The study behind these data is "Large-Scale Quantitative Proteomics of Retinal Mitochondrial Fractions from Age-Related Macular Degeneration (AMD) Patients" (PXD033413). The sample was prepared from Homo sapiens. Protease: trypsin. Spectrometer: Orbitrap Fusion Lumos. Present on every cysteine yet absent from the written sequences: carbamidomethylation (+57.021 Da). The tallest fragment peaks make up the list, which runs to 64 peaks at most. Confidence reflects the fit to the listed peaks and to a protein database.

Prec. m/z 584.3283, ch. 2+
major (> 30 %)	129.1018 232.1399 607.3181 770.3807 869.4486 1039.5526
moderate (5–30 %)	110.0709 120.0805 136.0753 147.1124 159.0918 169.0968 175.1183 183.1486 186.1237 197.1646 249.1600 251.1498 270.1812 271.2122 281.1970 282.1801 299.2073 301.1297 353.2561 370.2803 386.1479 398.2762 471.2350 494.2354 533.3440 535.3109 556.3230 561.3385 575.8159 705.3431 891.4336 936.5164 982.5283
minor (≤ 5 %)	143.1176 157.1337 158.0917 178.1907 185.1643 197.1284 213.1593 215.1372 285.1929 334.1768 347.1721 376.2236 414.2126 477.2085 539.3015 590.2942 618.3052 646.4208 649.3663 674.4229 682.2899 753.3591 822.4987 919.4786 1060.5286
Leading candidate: KGIVYIFN[+0.9840]GR
Match probability: 0.99
Formula: C55H86N14O14; Share of listed intensity explained: 72%; Bond coverage: 8 of 9; Protein's organism: Homo sapiens
Interpreted peaks: 770.38 = y6 | 232.14 = y2 | 869.45 = y7 | 1039.55 = y9 | 607.32 = y5 | 398.28 = b4 | 982.53 = y8 | 299.21 = b3 | 136.08 = imm Y | 370.28 = a4 | 494.24 = y4 | 120.08 = imm F | 936.52 = b8 | 271.21 = a3 | 175.12 = y1 | 575.82 = precursor-NH3++ | 281.20 = b3-H2O | 186.12 = b2 | 561.34 = b5 | 169.10 = b2-NH3 | 282.18 = b3-NH3 | 270.18 = int(GIV) | 533.34 = a5 | 477.21 = y4-NH3 | 674.42 = b6 | 213.16 = int(IV) | 158.09 = y1-NH3 | 185.16 = int(IV-CO) | 753.36 = y6-NH3 | 590.29 = y5-NH3 | 376.22 = int(IVY)